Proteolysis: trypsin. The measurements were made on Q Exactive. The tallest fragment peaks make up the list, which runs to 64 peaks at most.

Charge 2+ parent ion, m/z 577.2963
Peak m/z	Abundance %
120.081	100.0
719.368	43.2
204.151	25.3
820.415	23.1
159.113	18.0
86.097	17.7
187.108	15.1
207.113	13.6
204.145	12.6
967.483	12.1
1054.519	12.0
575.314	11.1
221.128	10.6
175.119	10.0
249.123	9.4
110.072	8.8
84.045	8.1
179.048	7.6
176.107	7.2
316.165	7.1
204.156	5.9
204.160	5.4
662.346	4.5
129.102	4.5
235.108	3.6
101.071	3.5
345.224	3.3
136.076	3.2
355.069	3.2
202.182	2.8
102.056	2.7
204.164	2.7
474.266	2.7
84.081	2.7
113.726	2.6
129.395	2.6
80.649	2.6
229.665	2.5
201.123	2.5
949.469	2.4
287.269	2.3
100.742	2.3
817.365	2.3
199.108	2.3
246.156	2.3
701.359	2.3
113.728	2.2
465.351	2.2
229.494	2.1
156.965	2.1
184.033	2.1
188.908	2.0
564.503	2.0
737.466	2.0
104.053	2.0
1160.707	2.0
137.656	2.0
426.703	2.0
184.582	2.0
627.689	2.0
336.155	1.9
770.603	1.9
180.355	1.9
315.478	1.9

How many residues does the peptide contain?
11 residues long.

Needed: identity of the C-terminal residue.
That is arginine (R).

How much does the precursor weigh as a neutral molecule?
That works out to 1152.578 Da: (m/z − 1.00728) × 2.

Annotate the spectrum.
84.045 is immonium E-H2O, 102.056 is immonium E, 120.081 is immonium F, 159.113 is a2, 175.119 is y1, 187.108 is b2, 207.113 is int SF-CO, 221.128 is int FT-CO, 235.108 is int SF, 246.156 is y2, 249.123 is int FT, 316.165 is b3-H2O, 336.155 is int SFT, 345.224 is y3, 474.266 is y4, 575.314 is y5, 662.346 is y6, 701.359 is y7-H2O, 719.368 is y7, 820.415 is y8, 949.469 is y9-H2O, 967.483 is y9, 1054.519 is y10

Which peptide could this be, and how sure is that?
{"VSFTGSTEVAR": "confident"}